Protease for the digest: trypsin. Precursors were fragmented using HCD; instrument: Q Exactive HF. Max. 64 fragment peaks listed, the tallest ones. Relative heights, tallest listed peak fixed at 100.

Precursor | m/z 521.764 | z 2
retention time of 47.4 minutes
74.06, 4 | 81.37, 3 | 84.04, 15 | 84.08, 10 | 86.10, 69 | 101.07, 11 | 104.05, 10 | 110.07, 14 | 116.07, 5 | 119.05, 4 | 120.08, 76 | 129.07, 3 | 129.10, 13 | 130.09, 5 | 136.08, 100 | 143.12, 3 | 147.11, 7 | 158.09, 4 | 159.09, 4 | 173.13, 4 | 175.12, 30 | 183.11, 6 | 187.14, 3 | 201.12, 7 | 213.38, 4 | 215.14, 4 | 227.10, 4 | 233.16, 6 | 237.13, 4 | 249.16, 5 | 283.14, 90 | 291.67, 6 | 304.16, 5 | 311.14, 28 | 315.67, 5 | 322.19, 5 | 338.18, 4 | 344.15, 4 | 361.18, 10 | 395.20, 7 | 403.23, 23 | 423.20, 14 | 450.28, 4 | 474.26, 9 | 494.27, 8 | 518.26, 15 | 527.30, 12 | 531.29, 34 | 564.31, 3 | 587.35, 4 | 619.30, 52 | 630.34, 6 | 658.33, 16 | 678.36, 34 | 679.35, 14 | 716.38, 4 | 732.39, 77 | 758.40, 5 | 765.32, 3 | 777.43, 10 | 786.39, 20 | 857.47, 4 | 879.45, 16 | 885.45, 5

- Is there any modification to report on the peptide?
  The answer is no.

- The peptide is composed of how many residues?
  A total of 8 residues.

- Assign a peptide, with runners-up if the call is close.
  1. YFITDVER	confident

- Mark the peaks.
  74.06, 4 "imm(T)" | 81.37, 3 "unassigned" | 84.04, 15 "imm(E-H2O)" | 84.08, 10 "unassigned" | 86.10, 69 "imm(L/I)" | 101.07, 11 "unassigned" | 104.05, 10 "unassigned" | 110.07, 14 "unassigned" | 116.07, 5 "unassigned" | 119.05, 4 "unassigned" | 120.08, 76 "imm(F)" | 129.07, 3 "unassigned" | 129.10, 13 "unassigned" | 130.09, 5 "unassigned" | 136.08, 100 "imm(Y)" | 143.12, 3 "unassigned" | 147.11, 7 "unassigned" | 158.09, 4 "y_1-NH3" | 159.09, 4 "unassigned" | 173.13, 4 "unassigned" | 175.12, 30 "y_1" | 183.11, 6 "unassigned" | 187.14, 3 "int IT-CO" | 201.12, 7 "unassigned" | 213.38, 4 "unassigned" | 215.14, 4 "int IT" | 227.10, 4 "unassigned" | 233.16, 6 "unassigned" | 237.13, 4 "unassigned" | 249.16, 5 "unassigned" | 283.14, 90 "a_2" | 291.67, 6 "unassigned" | 304.16, 5 "y_2" | 311.14, 28 "b_2" | 315.67, 5 "unassigned" | 322.19, 5 "unassigned" | 338.18, 4 "unassigned" | 344.15, 4 "unassigned" | 361.18, 10 "unassigned" | 395.20, 7 "unassigned" | 403.23, 23 "y_3" | 423.20, 14 "unassigned" | 450.28, 4 "unassigned" | 474.26, 9 "unassigned" | 494.27, 8 "unassigned" | 518.26, 15 "y_4" | 527.30, 12 "unassigned" | 531.29, 34 "unassigned" | 564.31, 3 "unassigned" | 587.35, 4 "unassigned" | 619.30, 52 "y_5" | 630.34, 6 "unassigned" | 658.33, 16 "unassigned" | 678.36, 34 "unassigned" | 679.35, 14 "unassigned" | 716.38, 4 "unassigned" | 732.39, 77 "y_6" | 758.40, 5 "unassigned" | 765.32, 3 "unassigned" | 777.43, 10 "unassigned" | 786.39, 20 "unassigned" | 857.47, 4 "unassigned" | 879.45, 16 "y_7" | 885.45, 5 "unassigned"

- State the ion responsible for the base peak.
  That peak, m/z 136.08, is imm(Y): the immonium ion of tyrosine.

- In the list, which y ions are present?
  y1, y2, y3, y4, y5, y6 and y7.